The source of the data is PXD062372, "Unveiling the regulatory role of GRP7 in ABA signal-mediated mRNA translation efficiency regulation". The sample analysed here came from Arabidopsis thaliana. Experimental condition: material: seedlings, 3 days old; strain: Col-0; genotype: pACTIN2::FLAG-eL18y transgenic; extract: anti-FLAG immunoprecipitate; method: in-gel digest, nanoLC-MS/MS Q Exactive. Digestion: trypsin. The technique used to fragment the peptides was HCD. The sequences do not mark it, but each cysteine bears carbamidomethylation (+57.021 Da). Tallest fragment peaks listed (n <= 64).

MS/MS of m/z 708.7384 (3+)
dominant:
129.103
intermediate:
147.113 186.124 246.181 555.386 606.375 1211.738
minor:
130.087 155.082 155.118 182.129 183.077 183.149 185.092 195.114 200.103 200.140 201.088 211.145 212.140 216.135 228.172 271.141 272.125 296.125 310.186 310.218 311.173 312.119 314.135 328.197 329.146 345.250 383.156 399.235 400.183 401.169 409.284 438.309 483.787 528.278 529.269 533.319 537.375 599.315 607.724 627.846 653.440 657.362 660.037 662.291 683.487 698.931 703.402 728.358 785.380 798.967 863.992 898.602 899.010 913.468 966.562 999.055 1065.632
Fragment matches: 129.103 y1-H2O, 555.386 y5, 147.113 y1, 246.181 y2, 606.375 y11^2, 1211.738 y11, 130.087 y1-NH3, 913.468 b9, 728.358 b7, 528.278 b5, 345.250 y3, 898.602 y8, 599.315 b6, 785.380 b8, 657.362 internal-PSESKK, 311.173 b3-NH3, 409.284 internal-PIVV, 328.197 b3, 200.140 b2, 683.487 y6, 401.169 internal-AEAE, 271.141 internal-AQA, 329.146 internal-QAE, 310.186 b3-H2O, 399.235 b4, 314.135 internal-PSE, 182.129 b2-H2O, 296.125 internal-PSE-H2O, 272.125 internal-AEA, 899.010 y17^2, 228.172 y2-H2O, 798.967 y15^2, 400.183 internal-AQAE, 698.931 y13^2, 438.309 internal-KPIV
Matches:
#1 KAQAEAEGKPSESKKPIVVK | 0.99
Elemental formula: C93H162N26O30; Share of listed intensity explained: 65%; Precursor neutral mass: 2123.193 Da; Residues whose order the peaks leave open: K1-A2, P10-E12, S13-K14, P16-I17